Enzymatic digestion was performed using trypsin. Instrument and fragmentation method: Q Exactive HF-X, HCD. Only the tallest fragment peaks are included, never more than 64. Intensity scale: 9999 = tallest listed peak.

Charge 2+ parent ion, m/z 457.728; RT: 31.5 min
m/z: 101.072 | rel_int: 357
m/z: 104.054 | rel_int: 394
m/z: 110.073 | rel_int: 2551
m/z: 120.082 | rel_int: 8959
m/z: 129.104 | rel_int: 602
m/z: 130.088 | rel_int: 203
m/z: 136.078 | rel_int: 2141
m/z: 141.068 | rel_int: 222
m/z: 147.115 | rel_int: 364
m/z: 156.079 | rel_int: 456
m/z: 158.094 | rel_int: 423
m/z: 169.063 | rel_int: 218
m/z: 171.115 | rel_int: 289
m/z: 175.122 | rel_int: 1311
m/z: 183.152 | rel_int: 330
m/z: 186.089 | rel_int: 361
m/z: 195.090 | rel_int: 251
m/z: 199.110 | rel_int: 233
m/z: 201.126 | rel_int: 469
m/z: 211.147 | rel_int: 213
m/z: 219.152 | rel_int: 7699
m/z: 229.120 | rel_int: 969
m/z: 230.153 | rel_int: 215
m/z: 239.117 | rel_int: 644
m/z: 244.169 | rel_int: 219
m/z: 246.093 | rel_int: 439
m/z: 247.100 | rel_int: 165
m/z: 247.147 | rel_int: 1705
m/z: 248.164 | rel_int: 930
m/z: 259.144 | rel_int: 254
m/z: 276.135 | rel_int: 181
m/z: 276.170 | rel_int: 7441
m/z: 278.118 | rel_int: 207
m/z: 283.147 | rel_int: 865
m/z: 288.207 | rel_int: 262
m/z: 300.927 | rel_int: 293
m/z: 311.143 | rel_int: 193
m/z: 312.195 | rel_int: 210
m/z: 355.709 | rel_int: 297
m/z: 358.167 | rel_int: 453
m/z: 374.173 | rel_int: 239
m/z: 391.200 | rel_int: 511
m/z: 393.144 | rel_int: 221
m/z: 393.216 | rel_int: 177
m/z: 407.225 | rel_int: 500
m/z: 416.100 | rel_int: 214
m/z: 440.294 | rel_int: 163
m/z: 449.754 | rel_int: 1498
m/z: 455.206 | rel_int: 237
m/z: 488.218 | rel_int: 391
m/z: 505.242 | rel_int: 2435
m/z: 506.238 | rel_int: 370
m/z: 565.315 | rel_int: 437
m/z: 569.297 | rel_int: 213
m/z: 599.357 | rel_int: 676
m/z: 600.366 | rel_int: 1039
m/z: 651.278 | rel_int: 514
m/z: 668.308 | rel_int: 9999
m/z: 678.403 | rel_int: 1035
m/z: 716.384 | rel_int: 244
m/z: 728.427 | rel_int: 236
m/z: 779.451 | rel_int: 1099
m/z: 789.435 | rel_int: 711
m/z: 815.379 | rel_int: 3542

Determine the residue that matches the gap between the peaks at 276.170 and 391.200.
The spacing of 115.030 matches aspartate (D), whose residue mass is 115.027.

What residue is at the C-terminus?
R, that is, arginine.

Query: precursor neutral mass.
The m/z less the proton mass (1.00728), all multiplied by 2, is 913.441 Da.

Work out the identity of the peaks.
175.122 y1 +R; 276.170 y2 +T; 391.200 y3 +D; 505.242 y4 +N; 668.308 y5 +Y; 815.379 y6 +F; 247.147 b2 +VF; 158.094 y1-NH3; 259.144 y2-NH3; 374.173 y3-NH3; 488.218 y4-NH3; 651.278 y5-NH3; 219.152 a2; 278.118 int YN; 283.147 int FY-CO; 311.143 int FY; 393.144 int YND; 120.082 immonium F; 136.078 immonium Y

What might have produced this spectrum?
VFYNDTR
Confidence in the match: confident, 99%

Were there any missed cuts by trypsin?
Zero missed sites.

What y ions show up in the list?
y1, y2, y3, y4, y5 and y6.

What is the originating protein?
Formamidopyrimidine-DNA glycosylase (mutM, A0AB35FYA2, Leuconostoc gelidum), residues 105 to 111; the same sequence is also encoded elsewhere (other genes: 1).